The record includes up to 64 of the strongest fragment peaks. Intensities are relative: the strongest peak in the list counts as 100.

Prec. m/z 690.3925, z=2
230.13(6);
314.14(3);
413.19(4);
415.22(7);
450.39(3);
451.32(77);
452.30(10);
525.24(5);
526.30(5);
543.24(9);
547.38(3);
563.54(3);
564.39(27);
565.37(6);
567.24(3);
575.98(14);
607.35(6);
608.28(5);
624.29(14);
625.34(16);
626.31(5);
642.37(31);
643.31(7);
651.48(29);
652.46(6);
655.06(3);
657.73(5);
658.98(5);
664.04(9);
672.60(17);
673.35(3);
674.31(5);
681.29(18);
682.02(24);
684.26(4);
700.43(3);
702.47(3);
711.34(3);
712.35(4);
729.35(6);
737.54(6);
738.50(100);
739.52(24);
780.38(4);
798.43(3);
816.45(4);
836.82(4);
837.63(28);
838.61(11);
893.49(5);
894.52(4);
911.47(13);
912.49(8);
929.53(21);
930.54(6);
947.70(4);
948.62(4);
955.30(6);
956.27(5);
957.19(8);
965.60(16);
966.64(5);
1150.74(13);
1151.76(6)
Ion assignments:
ion	m/z
y1	451.32
y2	564.39
y3	651.48
y4	738.50
y5	837.63
y6	965.60
y8	1150.74
y8++	575.98
b2	230.13
b4	415.22
b5	543.24
b6	642.37
b7	729.35
b8	816.45
b9	929.53
y6-H2O	947.70
y6-NH3	948.62
b5-H2O	525.24
b6-H2O	624.29
b6-NH3	625.34
b7-H2O	711.34
b7-NH3	712.35
b8-H2O	798.43
b9-H2O	911.47
precursor-H2O++	681.29
y1 isotope	452.30
y2 isotope	565.37
b6-NH3 isotope	626.31
b6 isotope	643.31
y3 isotope	652.46
y4 isotope	739.52
y5 isotope	838.61
b9 isotope	930.54
y6 isotope	966.64
y8 isotope	1151.76
Assignment: TQGQQVSSLK[+304.2071] [almost certain]
Modifications: a TMTpro tag on K10
Calculated mass: 1378.7741 Da
Error: -2.6 ppm
Intensity explained: 77%
Bonds covered: 7 of 9
Organism: Homo sapiens
Neutral mass: 1378.770 Da
Residues the ladder does not order: T1-Q2, G3-Q4

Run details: The material is from Homo sapiens. Sample details: strain: HEK293A; material: cells; extract: streptavidin pulldown of biotinylated proteins; multiplexed conditions: Galphaq(Q209L)-TurboID, Galphaq(wild type)-TurboID, TurboID-CaaX control. Peptides were produced with trypsin as the protease. Fragmentation by CID; spectra measured on Orbitrap Fusion. Expect fragment mass errors of up to 0.5 m/z.